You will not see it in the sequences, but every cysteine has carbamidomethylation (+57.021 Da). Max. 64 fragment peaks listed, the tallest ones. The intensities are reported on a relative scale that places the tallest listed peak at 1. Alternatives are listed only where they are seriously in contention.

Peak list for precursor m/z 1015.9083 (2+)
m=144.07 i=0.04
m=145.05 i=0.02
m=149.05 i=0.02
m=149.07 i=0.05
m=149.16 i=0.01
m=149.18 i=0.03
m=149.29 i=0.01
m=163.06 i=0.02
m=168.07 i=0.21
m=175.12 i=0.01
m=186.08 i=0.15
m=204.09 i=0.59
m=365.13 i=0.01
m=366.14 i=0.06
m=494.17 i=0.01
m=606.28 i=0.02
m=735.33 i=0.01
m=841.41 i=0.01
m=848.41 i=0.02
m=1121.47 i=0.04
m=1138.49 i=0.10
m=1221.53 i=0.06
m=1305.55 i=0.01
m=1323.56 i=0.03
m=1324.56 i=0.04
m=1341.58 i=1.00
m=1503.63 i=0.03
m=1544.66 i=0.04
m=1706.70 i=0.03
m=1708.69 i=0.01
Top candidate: FGCEIENN(HexNAc2Hex3)R
Certainty: 90%
Modifications: an N-glycan of composition HexNAc2Hex3 on N8
Mass error: -1.2 ppm
Bond coverage: 3 of 8
From protein: Zinc-alpha-2-glycoprotein (AZGP1, P25311)
Residues whose order the peaks leave open: F1-C3, I5-N8
Interpreted peaks: 144.07 = HexNAc fragment, 168.07 = HexNAc-2H2O, 175.12 = y1, 186.08 = HexNAc-H2O, 204.09 = HexNAc, 365.13 = b3, 366.14 = HexHexNAc, 494.17 = b4, 1138.49 = Y0, 1341.58 = Y1, 1544.66 = Y2, 1706.70 = Y3

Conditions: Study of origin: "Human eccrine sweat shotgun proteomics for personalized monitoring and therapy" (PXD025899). Species: Homo sapiens. Conditions of this sample: run type: pooled QC. The digest was prepared with trypsin. MS instrument: Q Exactive Plus | fragmentation: HCD.